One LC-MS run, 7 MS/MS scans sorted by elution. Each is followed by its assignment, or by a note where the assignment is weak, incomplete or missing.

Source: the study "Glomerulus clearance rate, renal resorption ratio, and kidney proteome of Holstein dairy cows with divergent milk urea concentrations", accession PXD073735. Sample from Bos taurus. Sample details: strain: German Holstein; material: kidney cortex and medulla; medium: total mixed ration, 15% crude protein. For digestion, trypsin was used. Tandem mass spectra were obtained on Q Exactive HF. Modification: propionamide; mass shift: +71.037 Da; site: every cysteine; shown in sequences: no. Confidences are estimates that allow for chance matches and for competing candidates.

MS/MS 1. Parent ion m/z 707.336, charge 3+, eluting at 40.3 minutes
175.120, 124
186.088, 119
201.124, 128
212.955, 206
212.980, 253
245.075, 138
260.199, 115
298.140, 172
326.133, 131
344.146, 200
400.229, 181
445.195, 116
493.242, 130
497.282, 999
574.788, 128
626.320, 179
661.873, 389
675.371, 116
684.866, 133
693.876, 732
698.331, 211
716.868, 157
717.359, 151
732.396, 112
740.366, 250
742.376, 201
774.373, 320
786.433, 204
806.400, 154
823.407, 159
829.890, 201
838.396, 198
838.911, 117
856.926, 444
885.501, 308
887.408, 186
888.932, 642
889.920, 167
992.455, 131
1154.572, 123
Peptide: (+27.99)-DTVTQDNGIRPSSLDQM(+15.99)AK - outside chance, 35%; or none of these - favoured, 65%
Marked peaks:
  201.124 y2-NH3
  245.075 b2
  326.133 b3-H2O
  344.146 b3
  445.195 b4
  493.242 y4
  574.788 y10 2+
  684.866 y13-CH4SO 2+
  716.868 y13 2+
  742.376 y14-CH4SO 2+
  774.373 y14 2+
  806.400 y15-CH4SO 2+
  829.890 y15-NH3 2+
  838.396 y15 2+
  856.926 y16-CH4SO 2+
  888.932 y16 2+
  992.455 y9

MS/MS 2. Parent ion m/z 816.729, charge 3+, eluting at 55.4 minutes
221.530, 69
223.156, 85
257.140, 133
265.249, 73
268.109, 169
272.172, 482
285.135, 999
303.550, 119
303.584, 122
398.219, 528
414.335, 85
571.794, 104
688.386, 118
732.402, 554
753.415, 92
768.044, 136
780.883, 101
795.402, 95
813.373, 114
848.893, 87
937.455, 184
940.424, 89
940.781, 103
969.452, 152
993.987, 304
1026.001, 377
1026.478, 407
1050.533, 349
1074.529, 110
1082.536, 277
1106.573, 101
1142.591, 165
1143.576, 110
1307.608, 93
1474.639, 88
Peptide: unknown

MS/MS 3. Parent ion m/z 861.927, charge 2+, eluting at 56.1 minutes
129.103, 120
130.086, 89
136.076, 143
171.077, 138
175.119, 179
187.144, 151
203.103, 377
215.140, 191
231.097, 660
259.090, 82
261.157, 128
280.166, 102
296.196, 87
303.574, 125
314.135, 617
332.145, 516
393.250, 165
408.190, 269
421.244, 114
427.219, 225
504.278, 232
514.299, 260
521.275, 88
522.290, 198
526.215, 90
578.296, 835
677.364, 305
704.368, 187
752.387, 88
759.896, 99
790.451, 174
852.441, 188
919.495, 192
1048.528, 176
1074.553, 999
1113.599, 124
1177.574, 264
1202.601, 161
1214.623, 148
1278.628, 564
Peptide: SE(+14.02)TITEEELVGLM(+15.99)NK - probable, 90%
Calculated mass: 1721.8393 Da; Share of listed intensity explained: 65%; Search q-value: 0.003
Marked peaks:
  129.103 y1-H2O
  130.086 y1-NH3
  187.144 int. TI-CO
  203.103 a2
  215.140 int. TI
  231.097 b2
  259.090 int. EE
  261.157 y2
  314.135 b3-H2O
  332.145 b3
  408.190 y3
  427.219 b4-H2O
  514.299 y5-CH4SO
  521.275 y4
  578.296 y5
  677.364 y6
  790.451 y7
  919.495 y8
  1048.528 y9
  1177.574 y10
  1214.623 y11-CH4SO
  1278.628 y11

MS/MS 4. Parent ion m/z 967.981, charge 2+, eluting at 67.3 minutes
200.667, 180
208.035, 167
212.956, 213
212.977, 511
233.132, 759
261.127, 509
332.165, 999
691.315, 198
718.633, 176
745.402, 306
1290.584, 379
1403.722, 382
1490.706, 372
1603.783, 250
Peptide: M(+15.99)IALSIDSVEDHLAW(+3.99)SK - outside chance, 35%; or none of these - favoured, 65%
Marked peaks:
  233.132 a2
  261.127 b2
  332.165 b3
  745.402 y6
  1290.584 y11
  1490.706 y13
  1603.783 y14

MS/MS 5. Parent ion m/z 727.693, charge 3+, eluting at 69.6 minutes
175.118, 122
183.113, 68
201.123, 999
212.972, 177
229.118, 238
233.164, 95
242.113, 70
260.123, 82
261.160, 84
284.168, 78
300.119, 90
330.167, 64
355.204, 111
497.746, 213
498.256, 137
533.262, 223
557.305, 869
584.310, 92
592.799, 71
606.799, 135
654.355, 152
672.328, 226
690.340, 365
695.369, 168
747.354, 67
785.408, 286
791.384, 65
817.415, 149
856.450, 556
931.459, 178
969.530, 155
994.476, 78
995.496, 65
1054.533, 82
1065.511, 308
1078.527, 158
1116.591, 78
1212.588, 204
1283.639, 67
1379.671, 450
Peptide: DITGTLSNPGFFNYGVE(+14.02)AHK - probable, 90%
Calculated mass: 2180.0538 Da; Share of listed intensity explained: 40%; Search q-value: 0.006
Marked peaks:
  201.123 a2
  229.118 b2
  242.113 int. TGT-H2O
  260.123 int. TGT
  284.168 y2
  330.167 b3
  355.204 y3
  654.355 y6
  690.340 y12 2+
  747.354 y13 2+
  817.415 y7
  931.459 y8
  1078.527 y9
  1379.671 y12

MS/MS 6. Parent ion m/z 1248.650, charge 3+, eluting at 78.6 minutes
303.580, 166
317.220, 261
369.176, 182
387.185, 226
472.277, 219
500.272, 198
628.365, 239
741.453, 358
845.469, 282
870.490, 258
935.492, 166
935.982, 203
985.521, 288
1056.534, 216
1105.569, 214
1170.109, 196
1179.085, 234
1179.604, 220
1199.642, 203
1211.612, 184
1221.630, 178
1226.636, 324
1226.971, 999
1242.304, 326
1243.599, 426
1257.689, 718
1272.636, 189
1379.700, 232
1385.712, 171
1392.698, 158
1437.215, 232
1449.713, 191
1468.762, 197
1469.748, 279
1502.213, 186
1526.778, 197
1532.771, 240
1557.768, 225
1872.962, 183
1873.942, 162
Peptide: LGSELKLEDTLWTGLTDTHVQM(+15.99)PMAITAENLAVK selected as M+2 - favoured, 80%; or LGSELKLEDTLWTGLTDTHVQ(+0.98)M(+15.99)PMAITAENLAVK selected as M+1 - outside chance, 10%
Marked peaks for the leading candidate:
  317.220 y3
  369.176 b4-H2O
  387.185 b4
  472.277 a5
  500.272 b5
  628.365 b6
  741.453 b7
  845.469 y8
  870.490 b8
  935.492 y17 2+
  985.521 b9
  1105.569 b20 2+
  1170.109 y22-H2O 2+
  1179.085 y22 2+
  1199.642 b11
  1226.636 p-CH4SO 3+
  1226.971 p-CH4SO 3+ isotope
  1242.304 p-NH3 3+
  1257.689 y12
  1385.712 b12
  1392.698 b25 2+
  1468.762 b13-H2O
  1469.748 b13-NH3
  1526.778 b14-NH3
  1532.771 y14
  1557.768 y28 2+
  1872.962 b17

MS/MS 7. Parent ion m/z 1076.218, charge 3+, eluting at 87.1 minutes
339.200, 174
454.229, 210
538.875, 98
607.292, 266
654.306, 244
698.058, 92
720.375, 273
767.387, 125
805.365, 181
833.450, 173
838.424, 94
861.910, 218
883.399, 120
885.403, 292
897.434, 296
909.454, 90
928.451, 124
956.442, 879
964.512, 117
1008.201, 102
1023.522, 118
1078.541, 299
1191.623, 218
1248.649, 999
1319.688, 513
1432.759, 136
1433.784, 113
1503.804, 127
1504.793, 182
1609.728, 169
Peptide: RLDDGDAAAAPLQDAELALAGINMLLNNGFR selected as M+1 - probable, 90%
Calculated mass: 3224.6248 Da; Share of listed intensity explained: 82%; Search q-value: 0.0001
Marked peaks:
  339.200 int. PLQ
  454.229 int. PLQD
  607.292 y5
  654.306 int. PLQDAE
  720.375 y6
  805.365 b16 2+
  833.450 y7
  861.910 b17 2+
  885.403 b9
  897.434 b18 2+
  956.442 b10
  964.512 y8
  1078.541 y9
  1191.623 y10
  1248.649 y11
  1319.688 y12
  1432.759 y13
  1503.804 y14
  1609.728 b16